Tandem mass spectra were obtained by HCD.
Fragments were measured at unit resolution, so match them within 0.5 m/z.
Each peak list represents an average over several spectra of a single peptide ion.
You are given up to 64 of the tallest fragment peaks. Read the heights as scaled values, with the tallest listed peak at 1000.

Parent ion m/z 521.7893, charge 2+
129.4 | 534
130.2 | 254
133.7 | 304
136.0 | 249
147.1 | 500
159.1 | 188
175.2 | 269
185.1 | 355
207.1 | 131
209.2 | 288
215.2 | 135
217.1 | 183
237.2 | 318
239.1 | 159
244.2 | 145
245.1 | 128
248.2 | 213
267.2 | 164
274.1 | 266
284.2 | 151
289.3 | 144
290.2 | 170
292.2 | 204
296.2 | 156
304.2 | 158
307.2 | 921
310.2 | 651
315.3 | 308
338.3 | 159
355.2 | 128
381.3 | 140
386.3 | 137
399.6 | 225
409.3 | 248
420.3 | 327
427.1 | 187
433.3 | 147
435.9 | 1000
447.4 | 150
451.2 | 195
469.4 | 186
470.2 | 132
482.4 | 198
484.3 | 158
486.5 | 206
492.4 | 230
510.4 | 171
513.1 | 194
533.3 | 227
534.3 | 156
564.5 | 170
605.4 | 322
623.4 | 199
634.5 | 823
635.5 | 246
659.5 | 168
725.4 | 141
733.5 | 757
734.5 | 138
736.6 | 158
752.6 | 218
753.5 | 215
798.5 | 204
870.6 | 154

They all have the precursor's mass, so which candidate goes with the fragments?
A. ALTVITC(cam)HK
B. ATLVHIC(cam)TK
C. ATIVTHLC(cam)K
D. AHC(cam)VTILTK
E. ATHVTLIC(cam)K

E - ATHVTLIC(cam)K. How many b and y ions does each candidate match? 4 for A, 6 for B, 8 for C, 5 for D and 15 for E.

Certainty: 0.99
Annotation: [(147.1, "y1"), (267.2, "y4^2"), (290.2, "y2-17"), (292.2, "b3-18"), (307.2, "y2"), (310.2, "b3"), (409.3, "b4"), (420.3, "y3"), (435.9, "y7^2"), (486.5, "y8^2"), (510.4, "b5"), (513.1, "precursor-18^2"), (533.3, "y4"), (623.4, "b6"), (634.5, "y5"), (635.5, "y5 iso1"), (733.5, "y6"), (734.5, "y6 iso1"), (736.6, "b7"), (870.6, "y7")]